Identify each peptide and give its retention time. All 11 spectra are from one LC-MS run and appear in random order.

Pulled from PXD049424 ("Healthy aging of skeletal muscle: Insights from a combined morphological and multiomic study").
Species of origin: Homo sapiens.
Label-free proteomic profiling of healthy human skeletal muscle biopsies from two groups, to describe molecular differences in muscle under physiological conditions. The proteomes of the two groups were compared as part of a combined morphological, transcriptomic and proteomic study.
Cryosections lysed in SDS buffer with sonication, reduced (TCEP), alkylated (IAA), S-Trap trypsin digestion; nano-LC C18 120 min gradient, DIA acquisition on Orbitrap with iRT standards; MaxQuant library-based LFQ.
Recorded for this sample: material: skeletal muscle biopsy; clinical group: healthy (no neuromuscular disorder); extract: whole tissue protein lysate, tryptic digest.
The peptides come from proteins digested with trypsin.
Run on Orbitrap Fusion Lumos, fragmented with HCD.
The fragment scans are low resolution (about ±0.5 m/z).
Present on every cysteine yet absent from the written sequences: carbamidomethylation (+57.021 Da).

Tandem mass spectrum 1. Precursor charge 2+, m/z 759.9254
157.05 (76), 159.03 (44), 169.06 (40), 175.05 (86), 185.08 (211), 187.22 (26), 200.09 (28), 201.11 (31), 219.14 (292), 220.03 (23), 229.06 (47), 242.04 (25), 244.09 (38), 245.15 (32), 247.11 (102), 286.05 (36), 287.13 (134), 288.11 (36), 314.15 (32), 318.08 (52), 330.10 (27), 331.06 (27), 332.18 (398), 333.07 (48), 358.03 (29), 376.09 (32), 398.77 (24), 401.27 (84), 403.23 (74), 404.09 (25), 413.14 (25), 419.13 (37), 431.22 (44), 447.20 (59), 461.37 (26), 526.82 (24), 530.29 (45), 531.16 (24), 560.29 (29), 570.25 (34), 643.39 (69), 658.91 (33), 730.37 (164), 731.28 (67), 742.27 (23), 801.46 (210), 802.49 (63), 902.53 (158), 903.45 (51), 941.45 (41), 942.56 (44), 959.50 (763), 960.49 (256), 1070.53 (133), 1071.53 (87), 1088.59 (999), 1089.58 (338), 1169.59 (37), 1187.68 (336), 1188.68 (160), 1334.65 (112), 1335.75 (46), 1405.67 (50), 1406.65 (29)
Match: IAFVEGTASLEIIR
Est. probability: 90%
Identified fragments: 175.05 = y1 +R, 401.27 = y3 +II, 530.29 = y4 +E, 643.39 = y5 +L, 730.37 = y6 +S, 801.46 = y7 +A, 902.53 = y8 +T, 959.50 = y9 +G, 1088.59 = y10 +E, 1187.68 = y11 +V, 1334.65 = y12 +F, 1405.67 = y13 +A, 185.08 = b2 +IA, 332.18 = b3 +F, 431.22 = b4 +V, 560.29 = b5 +E, 941.45 = y9-H2O, 942.56 = y9-NH3, 1070.53 = y10-H2O, 1169.59 = y11-H2O, 314.15 = b3-H2O, 413.14 = b4-H2O, 403.23 = a4, 731.28 = y6 iso1, 802.49 = y7 iso1, 903.45 = y8 iso1, 960.49 = y9 iso1, 1089.58 = y10 iso1, 1188.68 = y11 iso1, 1335.75 = y12 iso1, 1406.65 = y13 iso1
Recorded at 70.0 min

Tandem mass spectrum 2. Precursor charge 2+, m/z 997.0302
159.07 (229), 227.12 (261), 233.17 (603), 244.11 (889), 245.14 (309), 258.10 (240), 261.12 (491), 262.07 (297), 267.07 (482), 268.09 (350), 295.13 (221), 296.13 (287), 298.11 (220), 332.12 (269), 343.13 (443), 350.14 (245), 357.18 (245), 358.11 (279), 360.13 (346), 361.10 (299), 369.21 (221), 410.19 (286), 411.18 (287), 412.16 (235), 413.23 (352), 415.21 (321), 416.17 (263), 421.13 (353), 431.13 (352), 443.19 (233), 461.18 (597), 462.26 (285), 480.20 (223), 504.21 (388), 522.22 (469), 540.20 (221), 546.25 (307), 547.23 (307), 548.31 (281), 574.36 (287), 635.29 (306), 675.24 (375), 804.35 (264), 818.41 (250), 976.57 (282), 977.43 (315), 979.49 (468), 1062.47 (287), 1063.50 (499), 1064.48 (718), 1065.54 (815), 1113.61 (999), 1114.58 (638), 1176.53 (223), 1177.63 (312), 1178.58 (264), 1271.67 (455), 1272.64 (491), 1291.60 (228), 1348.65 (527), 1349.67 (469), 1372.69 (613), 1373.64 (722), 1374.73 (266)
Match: FICTVTGTPVIETIWQK
Est. probability: 99%
Identified fragments: 461.18 = y3 +WQK, 574.36 = y4 +I, 675.24 = y5 +T, 804.35 = y6 +E, 1113.61 = y9 +PVI, 1271.67 = y11 +GT, 1372.69 = y12 +T, 261.12 = b2 +FI, 421.13 = b3 +C, 522.22 = b4 +T, 977.43 = b9, 258.10 = y2-NH3, 443.19 = y3-H2O, 504.21 = b4-H2O, 233.17 = a2, 159.07 = immonium W, 1114.58 = y9 iso1
Recorded at 78.1 min

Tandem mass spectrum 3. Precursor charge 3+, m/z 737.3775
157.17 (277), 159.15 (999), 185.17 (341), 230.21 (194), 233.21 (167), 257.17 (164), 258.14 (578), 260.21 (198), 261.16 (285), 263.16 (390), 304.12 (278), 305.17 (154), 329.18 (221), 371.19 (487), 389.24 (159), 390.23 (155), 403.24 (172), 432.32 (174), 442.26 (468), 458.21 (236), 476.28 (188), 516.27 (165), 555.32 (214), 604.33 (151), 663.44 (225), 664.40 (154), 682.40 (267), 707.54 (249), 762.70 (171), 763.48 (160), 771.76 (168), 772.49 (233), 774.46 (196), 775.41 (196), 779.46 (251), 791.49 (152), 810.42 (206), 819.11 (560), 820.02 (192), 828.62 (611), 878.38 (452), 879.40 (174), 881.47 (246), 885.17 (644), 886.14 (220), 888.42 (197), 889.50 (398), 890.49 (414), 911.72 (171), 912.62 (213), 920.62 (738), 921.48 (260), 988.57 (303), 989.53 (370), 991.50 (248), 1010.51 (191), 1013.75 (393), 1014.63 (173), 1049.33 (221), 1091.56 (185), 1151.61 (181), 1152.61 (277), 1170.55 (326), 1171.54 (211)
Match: LAWALIEDKCEAQSYTAIK
Est. probability: 99%
Identified fragments: 260.21 = y2 +IK, 432.32 = y4 +TA, 682.40 = y6 +SY, 810.42 = y7 +Q, 881.47 = y8 +A, 1010.51 = y9 +E, 1170.55 = y10 +C, 707.54 = y12(2+) +DK, 771.76 = y13(2+) +E, 828.62 = y14(2+) +I, 885.17 = y15(2+) +L, 920.62 = y16(2+) +A, 1013.75 = y17(2+) +W, 1049.33 = y18(2+) +A, 185.17 = b2 +LA, 371.19 = b3 +W, 442.26 = b4 +A, 555.32 = b5 +L, 912.62 = b8 +IED, 779.46 = b7-H2O, 157.17 = a2, 159.15 = immonium W, 1171.54 = y10 iso1
Recorded at 57.5 min

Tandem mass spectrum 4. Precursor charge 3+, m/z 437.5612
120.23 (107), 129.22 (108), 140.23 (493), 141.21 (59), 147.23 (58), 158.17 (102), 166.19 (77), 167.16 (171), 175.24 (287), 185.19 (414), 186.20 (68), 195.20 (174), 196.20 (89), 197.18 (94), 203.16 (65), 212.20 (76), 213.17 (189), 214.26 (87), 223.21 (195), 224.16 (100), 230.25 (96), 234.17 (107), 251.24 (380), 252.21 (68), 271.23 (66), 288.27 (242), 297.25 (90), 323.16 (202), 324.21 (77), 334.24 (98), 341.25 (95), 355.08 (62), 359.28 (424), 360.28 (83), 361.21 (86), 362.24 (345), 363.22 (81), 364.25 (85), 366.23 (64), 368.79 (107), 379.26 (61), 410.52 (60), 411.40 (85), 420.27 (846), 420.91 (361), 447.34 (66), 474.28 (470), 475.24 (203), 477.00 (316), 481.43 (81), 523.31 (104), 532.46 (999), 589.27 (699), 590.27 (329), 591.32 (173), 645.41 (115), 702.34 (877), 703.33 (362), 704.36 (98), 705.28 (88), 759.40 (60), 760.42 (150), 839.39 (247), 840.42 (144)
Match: ETQLHLDDALR
Est. probability: 99%
Identified fragments: 175.24 = y1 +R, 288.27 = y2 +L, 359.28 = y3 +A, 474.28 = y4 +D, 589.27 = y5 +D, 702.34 = y6 +L, 839.39 = y7 +H, 420.27 = y7(2+), 158.17 = y1-NH3, 271.23 = y2-NH3, 213.17 = b2-H2O, 203.16 = a2, 341.25 = y3-H2O or b3-H2O, 477.00 = y8(2+) or b8(2+), 360.28 = y3 iso1, 475.24 = y4 iso1, 590.27 = y5 iso1, 703.33 = y6 iso1, 840.42 = y7 iso1
Recorded at 34.0 min

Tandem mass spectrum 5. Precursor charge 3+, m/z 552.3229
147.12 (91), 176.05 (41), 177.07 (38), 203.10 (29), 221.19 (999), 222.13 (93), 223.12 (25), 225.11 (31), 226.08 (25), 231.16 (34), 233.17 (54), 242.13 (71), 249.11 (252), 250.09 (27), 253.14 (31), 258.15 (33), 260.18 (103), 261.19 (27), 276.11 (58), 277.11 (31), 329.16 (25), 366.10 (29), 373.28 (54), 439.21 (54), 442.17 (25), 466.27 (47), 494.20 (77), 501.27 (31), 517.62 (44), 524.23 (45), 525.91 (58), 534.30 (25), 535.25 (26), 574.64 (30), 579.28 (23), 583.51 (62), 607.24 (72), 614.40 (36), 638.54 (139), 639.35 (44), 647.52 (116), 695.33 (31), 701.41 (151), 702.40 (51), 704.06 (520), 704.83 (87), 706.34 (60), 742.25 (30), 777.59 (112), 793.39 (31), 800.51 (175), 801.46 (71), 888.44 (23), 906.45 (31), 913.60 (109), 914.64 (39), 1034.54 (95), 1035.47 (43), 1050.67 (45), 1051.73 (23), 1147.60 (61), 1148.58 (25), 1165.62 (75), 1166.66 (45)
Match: TFIQDHLVSLQILK
Est. probability: 99%
Identified fragments: 147.12 = y1 +K, 260.18 = y2 +L, 373.28 = y3 +I, 501.27 = y4 +Q, 614.40 = y5 +L, 701.41 = y6 +S, 800.51 = y7 +V, 913.60 = y8 +L, 1050.67 = y9 +H, 525.91 = y9(2+), 1165.62 = y10 +D, 583.51 = y10(2+), 647.52 = y11(2+) +Q, 704.06 = y12(2+) +I, 777.59 = y13(2+) +F, 249.11 = b2 +TF, 742.25 = b6, 242.13 = y2-H2O, 638.54 = y11-H2O(2+), 231.16 = b2-H2O, 221.19 = a2, 702.40 = y6 iso1, 801.46 = y7 iso1, 914.64 = y8 iso1, 1051.73 = y9 iso1, 1166.66 = y10 iso1
Recorded at 67.2 min

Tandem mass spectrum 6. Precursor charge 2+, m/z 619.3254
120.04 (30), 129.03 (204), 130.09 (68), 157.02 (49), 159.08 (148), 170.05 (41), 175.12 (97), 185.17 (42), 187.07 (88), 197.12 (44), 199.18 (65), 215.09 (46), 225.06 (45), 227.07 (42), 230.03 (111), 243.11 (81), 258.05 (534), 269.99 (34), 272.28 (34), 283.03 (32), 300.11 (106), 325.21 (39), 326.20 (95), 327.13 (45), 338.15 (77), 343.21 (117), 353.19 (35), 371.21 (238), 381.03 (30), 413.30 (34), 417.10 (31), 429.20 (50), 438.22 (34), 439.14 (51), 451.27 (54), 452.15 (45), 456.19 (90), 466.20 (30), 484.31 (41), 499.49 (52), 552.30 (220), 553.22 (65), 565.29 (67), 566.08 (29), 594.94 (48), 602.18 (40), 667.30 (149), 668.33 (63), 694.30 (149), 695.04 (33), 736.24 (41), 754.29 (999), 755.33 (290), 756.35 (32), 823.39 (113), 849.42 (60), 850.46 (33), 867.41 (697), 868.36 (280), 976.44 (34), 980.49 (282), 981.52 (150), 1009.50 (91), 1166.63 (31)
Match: AGELLSDTIYR
Est. probability: 99%
Identified fragments: 175.12 = y1 +R, 338.15 = y2 +Y, 451.27 = y3 +I, 552.30 = y4 +T, 667.30 = y5 +D, 754.29 = y6 +S, 867.41 = y7 +L, 980.49 = y8 +L, 1166.63 = y10 +GE, 129.03 = b2 +AG, 258.05 = b3 +E, 371.21 = b4 +L, 484.31 = b5 +L, 157.02 = y1-H2O, 736.24 = y6-H2O, 849.42 = y7-H2O, 353.19 = b4-H2O, 466.20 = b5-H2O, 230.03 = a3, 343.21 = a4, 755.33 = y6 iso1, 868.36 = y7 iso1, 981.52 = y8 iso1
Recorded at 45.4 min

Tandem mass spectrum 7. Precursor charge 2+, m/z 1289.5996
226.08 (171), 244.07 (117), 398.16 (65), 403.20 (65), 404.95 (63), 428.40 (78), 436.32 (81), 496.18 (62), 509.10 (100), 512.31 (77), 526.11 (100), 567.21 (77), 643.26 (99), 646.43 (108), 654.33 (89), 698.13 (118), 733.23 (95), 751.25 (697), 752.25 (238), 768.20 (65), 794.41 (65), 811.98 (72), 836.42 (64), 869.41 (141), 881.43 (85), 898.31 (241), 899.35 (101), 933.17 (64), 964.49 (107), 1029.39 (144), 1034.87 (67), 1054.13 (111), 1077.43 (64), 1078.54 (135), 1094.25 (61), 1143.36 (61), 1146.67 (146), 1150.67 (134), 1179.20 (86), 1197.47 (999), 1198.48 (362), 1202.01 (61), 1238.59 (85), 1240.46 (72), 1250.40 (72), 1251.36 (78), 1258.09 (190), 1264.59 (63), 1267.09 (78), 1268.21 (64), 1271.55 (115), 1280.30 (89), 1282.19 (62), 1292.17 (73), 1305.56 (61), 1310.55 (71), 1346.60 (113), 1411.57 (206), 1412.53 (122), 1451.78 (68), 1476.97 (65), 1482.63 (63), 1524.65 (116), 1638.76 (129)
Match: TANPQWNQNITLPAMFPSMCEK
Est. probability: 99%
Identified fragments: 436.32 = y3 +CEK, 567.21 = y4 +M, 654.33 = y5 +S, 751.25 = y6 +P, 898.31 = y7 +F, 1029.39 = y8 +M, 1197.47 = y10 +PA, 1310.55 = y11 +L, 1411.57 = y12 +T, 1524.65 = y13 +I, 1638.76 = y14 +N, 1146.67 = y19(2+), 512.31 = b5, 698.13 = b6 +W, 733.23 = y6-H2O, 794.41 = b7-H2O, 1250.40 = b11-H2O, 1240.46 = a11, 1280.30 = p-H2O(2+), 752.25 = y6 iso1, 899.35 = y7 iso1, 1198.48 = y10 iso1, 1412.53 = y12 iso1
Recorded at 80.2 min

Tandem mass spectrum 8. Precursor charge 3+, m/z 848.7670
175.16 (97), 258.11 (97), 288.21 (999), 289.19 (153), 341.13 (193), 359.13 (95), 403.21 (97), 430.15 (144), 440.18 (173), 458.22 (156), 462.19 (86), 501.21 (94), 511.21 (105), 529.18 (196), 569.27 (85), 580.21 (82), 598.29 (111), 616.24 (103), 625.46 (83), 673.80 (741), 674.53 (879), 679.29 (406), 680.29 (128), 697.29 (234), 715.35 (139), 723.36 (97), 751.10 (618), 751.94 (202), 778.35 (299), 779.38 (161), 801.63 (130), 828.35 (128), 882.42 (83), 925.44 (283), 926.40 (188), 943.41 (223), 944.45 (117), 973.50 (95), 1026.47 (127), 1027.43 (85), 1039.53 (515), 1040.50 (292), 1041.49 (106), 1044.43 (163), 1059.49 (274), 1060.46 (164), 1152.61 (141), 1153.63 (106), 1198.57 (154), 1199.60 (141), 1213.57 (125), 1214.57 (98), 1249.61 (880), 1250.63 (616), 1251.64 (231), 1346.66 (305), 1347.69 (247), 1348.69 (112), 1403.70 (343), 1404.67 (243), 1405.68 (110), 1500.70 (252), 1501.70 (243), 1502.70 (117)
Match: APCTVSVLDTPGPPINFVFEDIR
Est. probability: 99%
Identified fragments: 175.16 = y1 +R, 288.21 = y2 +I, 403.21 = y3 +D, 679.29 = y5 +FE, 778.35 = y6 +V, 925.44 = y7 +F, 1039.53 = y8 +N, 1152.61 = y9 +I, 1249.61 = y10 +P, 625.46 = y10(2+), 1346.66 = y11 +P, 673.80 = y11(2+), 1403.70 = y12 +G, 1500.70 = y13 +P, 751.10 = y13(2+), 430.15 = b4, 529.18 = b5 +V, 616.24 = b6 +S, 715.35 = b7 +V, 828.35 = b8 +L, 943.41 = b9 +D, 1044.43 = b10 +T, 1198.57 = b12 +PG, 511.21 = b5-H2O, 598.29 = b6-H2O, 1026.47 = b10-H2O, 501.21 = a5, 697.29 = b7-H2O or b14(2+), 801.63 = y14(2+) or b16-H2O(2+), 680.29 = y5 iso1, 779.38 = y6 iso1, 926.40 = y7 iso1, 944.45 = b9 iso1, 1027.43 = b10-H2O iso1, 1040.50 = y8 iso1, 1153.63 = y9 iso1, 1199.60 = b12 iso1, 1250.63 = y10 iso1, 1347.69 = y11 iso1, 1404.67 = y12 iso1, 1501.70 = y13 iso1
Recorded at 97.6 min

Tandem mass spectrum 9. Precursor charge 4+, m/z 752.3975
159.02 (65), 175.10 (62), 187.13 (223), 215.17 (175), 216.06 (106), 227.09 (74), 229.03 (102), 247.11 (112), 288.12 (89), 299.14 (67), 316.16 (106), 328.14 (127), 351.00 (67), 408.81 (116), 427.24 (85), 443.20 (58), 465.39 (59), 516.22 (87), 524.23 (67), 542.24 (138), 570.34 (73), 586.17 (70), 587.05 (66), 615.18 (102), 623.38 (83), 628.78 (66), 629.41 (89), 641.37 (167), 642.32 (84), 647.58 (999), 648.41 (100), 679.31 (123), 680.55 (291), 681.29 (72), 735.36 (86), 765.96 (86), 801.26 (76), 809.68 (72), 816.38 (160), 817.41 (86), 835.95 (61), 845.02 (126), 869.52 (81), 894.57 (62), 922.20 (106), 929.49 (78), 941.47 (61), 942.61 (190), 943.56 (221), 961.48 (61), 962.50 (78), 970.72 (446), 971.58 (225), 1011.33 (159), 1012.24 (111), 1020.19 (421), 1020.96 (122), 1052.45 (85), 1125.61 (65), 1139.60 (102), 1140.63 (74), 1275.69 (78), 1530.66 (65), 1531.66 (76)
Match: TIIVDVLDVPGPVGTPFLAHNLTNESCK
Est. probability: 99%
Identified fragments: 1530.66 = y13, 765.96 = y13(2+), 816.38 = y14(2+) +T, 845.02 = y15(2+) +G, 894.57 = y16(2+) +V, 1020.19 = y19(2+) +PGP, 680.55 = y19(3+), 215.17 = b2 +TI, 328.14 = b3 +I, 427.24 = b4 +V, 542.24 = b5 +D, 641.37 = b6 +V, 869.52 = b8 +LD, 835.95 = y15-H2O(2+), 962.50 = y18-H2O(2+), 524.23 = b5-H2O, 623.38 = b6-H2O, 679.31 = b14-H2O(2+), 187.13 = a2, 642.32 = b6 iso1, 1531.66 = y13 iso1
Recorded at 87.6 min

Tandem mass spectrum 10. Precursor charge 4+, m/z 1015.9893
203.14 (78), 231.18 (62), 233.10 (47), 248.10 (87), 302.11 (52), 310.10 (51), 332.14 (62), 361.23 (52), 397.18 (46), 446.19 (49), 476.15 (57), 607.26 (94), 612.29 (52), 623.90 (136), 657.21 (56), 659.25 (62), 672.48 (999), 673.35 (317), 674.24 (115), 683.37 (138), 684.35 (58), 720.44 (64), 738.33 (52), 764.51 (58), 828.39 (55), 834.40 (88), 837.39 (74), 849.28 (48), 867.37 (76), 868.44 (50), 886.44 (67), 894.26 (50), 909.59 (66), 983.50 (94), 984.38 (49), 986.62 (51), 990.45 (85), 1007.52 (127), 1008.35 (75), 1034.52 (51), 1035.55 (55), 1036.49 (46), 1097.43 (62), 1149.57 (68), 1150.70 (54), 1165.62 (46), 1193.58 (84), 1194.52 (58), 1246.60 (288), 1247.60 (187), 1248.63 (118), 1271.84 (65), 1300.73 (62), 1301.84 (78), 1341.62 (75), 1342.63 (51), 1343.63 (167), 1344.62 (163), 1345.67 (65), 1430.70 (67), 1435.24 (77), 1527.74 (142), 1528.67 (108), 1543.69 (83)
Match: VMAENEYGIGEPTETTEPVKASEAPSPPDSLNIMDITK
Est. probability: 99%
Identified fragments: 248.10 = y2 +TK, 361.23 = y3 +I, 476.15 = y4 +D, 607.26 = y5 +M, 720.44 = y6 +I, 834.40 = y7 +N, 1034.52 = y9 +SL, 1149.57 = y10 +D, 1246.60 = y11 +P, 623.90 = y11(2+), 1343.63 = y12 +P, 672.48 = y12(2+), 1430.70 = y13 +S, 1527.74 = y14 +P, 764.51 = y14(2+), 302.11 = b3 +VMA, 837.39 = b7, 894.26 = b8 +G, 1193.58 = b11 +IGE, 657.21 = b6-NH3, 990.45 = b9-NH3, 203.14 = a2, 1007.52 = y19(2+) or b9, 1150.70 = y10 iso1, 1194.52 = b11 iso1, 1247.60 = y11 iso1, 1344.62 = y12 iso1, 1528.67 = y14 iso1
Recorded at 70.9 min

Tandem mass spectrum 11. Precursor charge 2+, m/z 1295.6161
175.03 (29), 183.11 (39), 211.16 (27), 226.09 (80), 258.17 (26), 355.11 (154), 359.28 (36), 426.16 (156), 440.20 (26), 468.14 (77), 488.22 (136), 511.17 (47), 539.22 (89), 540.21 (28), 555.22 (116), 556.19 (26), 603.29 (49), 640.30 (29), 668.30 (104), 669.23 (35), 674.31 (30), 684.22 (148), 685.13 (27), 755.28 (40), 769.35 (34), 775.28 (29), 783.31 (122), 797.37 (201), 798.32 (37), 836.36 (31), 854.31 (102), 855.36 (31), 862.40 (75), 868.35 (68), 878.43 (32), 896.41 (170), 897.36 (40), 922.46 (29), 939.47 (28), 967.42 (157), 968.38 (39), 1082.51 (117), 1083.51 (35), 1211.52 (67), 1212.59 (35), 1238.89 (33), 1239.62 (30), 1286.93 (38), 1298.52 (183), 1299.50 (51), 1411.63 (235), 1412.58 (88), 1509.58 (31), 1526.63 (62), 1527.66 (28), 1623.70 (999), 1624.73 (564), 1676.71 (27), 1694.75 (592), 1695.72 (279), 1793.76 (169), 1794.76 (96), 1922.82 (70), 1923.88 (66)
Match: LPQEAEEVAPDLSEGYSTADELAR
Est. probability: 99%
Identified fragments: 175.03 = y1 +R, 359.28 = y3 +LA, 488.22 = y4 +E, 603.29 = y5 +D, 674.31 = y6 +A, 775.28 = y7 +T, 862.40 = y8 +S, 1082.51 = y10 +GY, 1211.52 = y11 +E, 1298.52 = y12 +S, 1411.63 = y13 +L, 1526.63 = y14 +D, 1623.70 = y15 +P, 1694.75 = y16 +A, 1793.76 = y17 +V, 1922.82 = y18 +E, 211.16 = b2 +LP, 468.14 = b4 +QE, 539.22 = b5 +A, 668.30 = b6 +E, 797.37 = b7 +E, 896.41 = b8 +V, 967.42 = b9 +A, 1509.58 = y14-NH3, 1676.71 = y16-H2O, 878.43 = b8-H2O, 183.11 = a2, 440.20 = a4, 511.17 = a5, 640.30 = a6, 769.35 = a7, 868.35 = a8, 939.47 = a9, 540.21 = b5 iso1, 669.23 = b6 iso1, 798.32 = b7 iso1, 968.38 = b9 iso1, 1083.51 = y10 iso1, 1212.59 = y11 iso1, 1299.50 = y12 iso1, 1412.58 = y13 iso1, 1527.66 = y14 iso1, 1624.73 = y15 iso1, 1695.72 = y16 iso1, 1794.76 = y17 iso1, 1923.88 = y18 iso1
Recorded at 64.1 min